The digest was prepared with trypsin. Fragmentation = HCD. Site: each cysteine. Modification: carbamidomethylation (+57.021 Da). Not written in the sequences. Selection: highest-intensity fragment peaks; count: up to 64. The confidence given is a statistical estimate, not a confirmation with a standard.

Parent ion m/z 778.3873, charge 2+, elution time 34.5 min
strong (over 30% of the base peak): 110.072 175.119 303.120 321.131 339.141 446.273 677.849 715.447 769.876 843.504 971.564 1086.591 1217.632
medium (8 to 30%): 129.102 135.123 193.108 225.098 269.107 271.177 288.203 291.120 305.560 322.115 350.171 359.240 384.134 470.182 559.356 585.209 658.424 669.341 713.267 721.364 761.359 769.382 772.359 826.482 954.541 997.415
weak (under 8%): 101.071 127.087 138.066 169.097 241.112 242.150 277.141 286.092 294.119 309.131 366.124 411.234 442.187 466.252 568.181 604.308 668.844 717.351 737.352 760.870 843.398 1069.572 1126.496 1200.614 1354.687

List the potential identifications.
NSHMDQQGVISAIR
Match confidence: very high, 99%

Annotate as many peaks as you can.
110.07 imm. H | 677.85 y12²⁺ | 1086.59 y10 | 1217.63 y11 | 339.14 b3 | 715.45 y7 | 971.56 y9 | 175.12 y1 | 321.13 b3-H2O | 446.27 y4 | 843.50 y8 | 769.88 parent-NH3²⁺ | 559.36 y5 | 269.11 internal HM | 585.21 b5 | 470.18 b4 | 384.13 internal HMD | 322.12 b3-NH3 | 225.10 internal SH | 721.36 y13²⁺ | 288.20 y2 | 954.54 y9-NH3 | 669.34 y12-NH3²⁺ | 359.24 y3 | 769.38 parent-H2O²⁺ | 713.27 b6 | 658.42 y6 | 997.42 b9 | 271.18 y2-NH3 | 826.48 y8-NH3 | 442.19 a4 | 101.07 imm. Q | 568.18 b5-NH3 | 1069.57 y10-NH3 | 241.11 internal HM-CO | 1200.61 y11-NH3 | 1354.69 y12 | 668.84 y12-H2O²⁺

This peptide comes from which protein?
Collagen alpha-3(VI) chain (Col6a3, E9PWQ3), residues 1080 to 1093.

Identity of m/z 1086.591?
That peak, m/z 1086.591, is y10: the last 10 residues (DQQGVISAIR), charge 1+.

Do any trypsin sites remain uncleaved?
Missed cleavages: none.